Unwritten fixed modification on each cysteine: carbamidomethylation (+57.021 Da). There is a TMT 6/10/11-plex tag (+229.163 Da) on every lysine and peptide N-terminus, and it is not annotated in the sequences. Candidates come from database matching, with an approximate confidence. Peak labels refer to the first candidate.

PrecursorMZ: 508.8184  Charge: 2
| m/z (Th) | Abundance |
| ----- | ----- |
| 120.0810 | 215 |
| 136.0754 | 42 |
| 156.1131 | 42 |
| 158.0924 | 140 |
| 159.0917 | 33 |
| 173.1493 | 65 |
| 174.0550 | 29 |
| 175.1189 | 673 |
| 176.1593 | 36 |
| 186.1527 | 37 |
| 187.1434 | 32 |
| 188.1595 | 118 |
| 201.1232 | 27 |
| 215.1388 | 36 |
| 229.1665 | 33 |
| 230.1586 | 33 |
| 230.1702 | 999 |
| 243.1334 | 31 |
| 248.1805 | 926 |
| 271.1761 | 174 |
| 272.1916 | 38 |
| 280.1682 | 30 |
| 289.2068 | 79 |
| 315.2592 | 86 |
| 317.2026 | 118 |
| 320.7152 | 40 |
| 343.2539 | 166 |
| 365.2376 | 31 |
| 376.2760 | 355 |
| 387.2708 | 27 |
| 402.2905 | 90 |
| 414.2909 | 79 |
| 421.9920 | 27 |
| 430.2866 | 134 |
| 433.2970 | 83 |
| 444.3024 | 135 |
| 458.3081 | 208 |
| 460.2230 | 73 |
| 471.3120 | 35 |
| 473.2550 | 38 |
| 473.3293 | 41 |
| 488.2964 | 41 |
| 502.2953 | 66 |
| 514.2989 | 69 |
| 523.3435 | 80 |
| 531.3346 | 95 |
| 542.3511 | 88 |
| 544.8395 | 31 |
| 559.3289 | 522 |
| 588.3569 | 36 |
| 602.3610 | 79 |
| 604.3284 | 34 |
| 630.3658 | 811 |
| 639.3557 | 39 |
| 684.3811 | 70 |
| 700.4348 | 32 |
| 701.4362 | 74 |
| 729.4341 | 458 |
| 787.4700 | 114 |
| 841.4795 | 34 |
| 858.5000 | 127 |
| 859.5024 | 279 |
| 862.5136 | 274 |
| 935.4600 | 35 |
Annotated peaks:
m/z 175.1189: y1 +R
m/z 387.2708: y3 +VI
m/z 458.3081: y4 +A
m/z 700.4348: y6 +LE
m/z 317.2026: b1 +S
m/z 430.2866: b2 +L
m/z 559.3289: b3 +E
m/z 630.3658: b4 +A
m/z 729.4341: b5 +V
m/z 158.0924: y1-NH3
m/z 271.1761: y2-NH3
m/z 289.2068: a1
m/z 402.2905: a2
m/z 531.3346: a3
m/z 701.4362: a5
m/z 230.1702: intact tag
Possible peptides: {"SLEAVIR": "98%"}
PTMs: only the fixed ones
Chemical formula: C42[13C]4H82N11[15N]O13
Precursor error: -0.6 ppm
Cleavages seen: 6 of 6
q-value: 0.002
Source protein: Histone deacetylase 7 (HDAC7, Q8WUI4)
Position in protein: 883-889
Precursor neutral mass: 1015.622 Da
Order not fixed by the main ion series: none

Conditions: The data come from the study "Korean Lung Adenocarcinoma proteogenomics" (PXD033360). Biological source: Homo sapiens. The sample: material: lung tissue; clinical group: never-smoker lung adenocarcinoma without EGFR or ALK alteration; extract: tryptic peptides, high-pH reversed-phase fraction, global proteome; fraction: 22. Protein cleavage by trypsin. Fragmentation was carried out by HCD, with Q Exactive as the instrument.